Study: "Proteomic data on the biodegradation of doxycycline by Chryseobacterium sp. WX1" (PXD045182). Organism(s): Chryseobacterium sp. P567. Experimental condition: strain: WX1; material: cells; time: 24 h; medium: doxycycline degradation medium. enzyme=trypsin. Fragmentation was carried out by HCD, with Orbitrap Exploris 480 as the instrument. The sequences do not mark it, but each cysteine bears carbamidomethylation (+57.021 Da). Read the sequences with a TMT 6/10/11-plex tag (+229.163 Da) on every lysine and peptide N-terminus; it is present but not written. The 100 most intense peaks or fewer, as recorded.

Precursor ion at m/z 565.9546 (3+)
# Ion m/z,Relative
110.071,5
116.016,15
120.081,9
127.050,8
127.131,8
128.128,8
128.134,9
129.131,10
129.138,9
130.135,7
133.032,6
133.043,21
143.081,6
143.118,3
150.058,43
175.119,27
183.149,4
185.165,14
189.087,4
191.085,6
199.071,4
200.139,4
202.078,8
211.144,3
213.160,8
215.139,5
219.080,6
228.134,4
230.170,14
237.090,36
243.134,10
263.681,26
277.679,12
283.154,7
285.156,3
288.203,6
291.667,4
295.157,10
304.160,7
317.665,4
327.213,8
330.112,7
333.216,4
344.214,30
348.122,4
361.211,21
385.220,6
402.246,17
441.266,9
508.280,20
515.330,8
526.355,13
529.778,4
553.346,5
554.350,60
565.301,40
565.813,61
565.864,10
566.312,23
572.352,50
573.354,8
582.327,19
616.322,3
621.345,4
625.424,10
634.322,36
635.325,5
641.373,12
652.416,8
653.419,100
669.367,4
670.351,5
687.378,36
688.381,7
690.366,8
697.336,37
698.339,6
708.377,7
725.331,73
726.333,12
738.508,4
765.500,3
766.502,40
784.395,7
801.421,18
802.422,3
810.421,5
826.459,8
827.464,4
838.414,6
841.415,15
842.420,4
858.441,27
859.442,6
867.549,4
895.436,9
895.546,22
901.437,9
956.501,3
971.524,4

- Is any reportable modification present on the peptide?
  The answer is yes: deamidation on N8.

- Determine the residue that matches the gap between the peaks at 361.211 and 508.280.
  The gap is 147.069, which matches phenylalanine (F), residue mass 147.068.

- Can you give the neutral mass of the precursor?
  Applying (m/z − 1.00728) × 3 yields 1694.842 Da.

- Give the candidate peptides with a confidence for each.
    MFGCLGNN[+0.9840]GINIR [99%]

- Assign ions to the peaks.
  F immonium = 120.081; tag reporter = 127.131; tag reporter = 128.128; tag reporter = 128.134; tag reporter = 129.131; tag reporter = 129.138; tag reporter = 130.135; C(cam) immonium = 133.043; y1 = 175.119; tag ion = 230.170; internal LGN = 285.156; y2 = 288.203; a1 = 333.216; b1 = 361.211; y3-NH3 = 385.220; y3 = 402.246; b2 = 508.280; y4 = 515.330; y5 = 572.352; y5 isotope = 573.354; y6-NH3 = 670.351; y6 = 687.378; y6 isotope = 688.381; a4 = 697.336; a4 isotope = 698.339; b4 = 725.331; b4 isotope = 726.333; y7-NH3 = 784.395; y7 = 801.421; y7 isotope = 802.422; a5 = 810.421; b5 = 838.414; y8-NH3 = 841.415; y8-NH3 isotope = 842.420; y8 = 858.441; y8 isotope = 859.442; b6 = 895.436; y9 = 971.524

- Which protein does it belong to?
  Bifunctional aspartate kinase/homoserine dehydrogenase I (EG352_11435, A0AAD0YWK1, Chryseobacterium indologenes), residues 419 to 431; number of other genes with the same peptide: 2.

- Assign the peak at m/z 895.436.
  m/z 895.436 is assigned as b6, that is, the first 6 residues (MFGCLG), charge 1+.